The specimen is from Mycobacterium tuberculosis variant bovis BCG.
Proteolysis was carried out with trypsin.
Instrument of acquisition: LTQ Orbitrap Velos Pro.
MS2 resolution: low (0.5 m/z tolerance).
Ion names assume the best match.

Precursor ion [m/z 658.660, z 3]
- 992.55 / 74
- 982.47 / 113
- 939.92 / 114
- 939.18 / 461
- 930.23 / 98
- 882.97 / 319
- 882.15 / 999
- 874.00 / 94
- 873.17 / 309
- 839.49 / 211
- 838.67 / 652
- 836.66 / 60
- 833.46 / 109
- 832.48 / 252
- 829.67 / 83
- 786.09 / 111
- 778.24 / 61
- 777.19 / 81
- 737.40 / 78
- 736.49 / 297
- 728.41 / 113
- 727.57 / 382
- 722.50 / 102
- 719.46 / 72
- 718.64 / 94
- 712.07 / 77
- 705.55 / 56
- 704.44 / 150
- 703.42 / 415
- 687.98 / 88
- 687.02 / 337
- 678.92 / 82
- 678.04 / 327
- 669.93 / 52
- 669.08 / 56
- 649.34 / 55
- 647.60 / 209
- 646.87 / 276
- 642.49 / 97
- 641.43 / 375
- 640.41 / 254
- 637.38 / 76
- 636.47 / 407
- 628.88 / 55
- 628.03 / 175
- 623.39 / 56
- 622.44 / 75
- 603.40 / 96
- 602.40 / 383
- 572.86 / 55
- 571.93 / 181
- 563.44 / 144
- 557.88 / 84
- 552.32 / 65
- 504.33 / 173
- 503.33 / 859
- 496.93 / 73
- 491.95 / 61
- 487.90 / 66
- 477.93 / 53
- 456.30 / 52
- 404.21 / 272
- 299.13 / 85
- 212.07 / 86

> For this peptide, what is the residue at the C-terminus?
Residue: arginine (R).

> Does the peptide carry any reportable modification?
Yes, carbamidomethylation on C10.

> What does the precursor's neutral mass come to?
1972.958 Da, found by subtracting 1.00728 from the m/z and multiplying the difference by 3.

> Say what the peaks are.
mz,ion
404.21,y3
503.33,y4
602.40,y5
703.42,y6
832.48,y7
992.55,y8
496.93,y8++
712.07,y12++
838.67,y14++
882.15,y15++
939.18,y16++
212.07,b2
299.13,b3
552.32,b5
649.34,b6
982.47,b9
491.95,b9++
571.93,b10++
636.47,b11++
687.02,b12++
736.49,b13++
786.09,b14++
836.66,b15++
487.90,y8-H2O++
678.04,b12-H2O++
727.57,b13-H2O++
504.33,y4 isotope
603.40,y5 isotope
704.44,y6 isotope
833.46,y7 isotope

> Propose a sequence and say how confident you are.
PNSPRPEGFC[+57.0215]ETVVTQR (confidence 99%)

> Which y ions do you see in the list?
y3, y4, y5, y6, y7, y8, y12, y14, y15 and y16.

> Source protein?
Uncharacterized GMC-type oxidoreductase Rv1279 (Rv1279, P9WMV5), residues 176 to 192.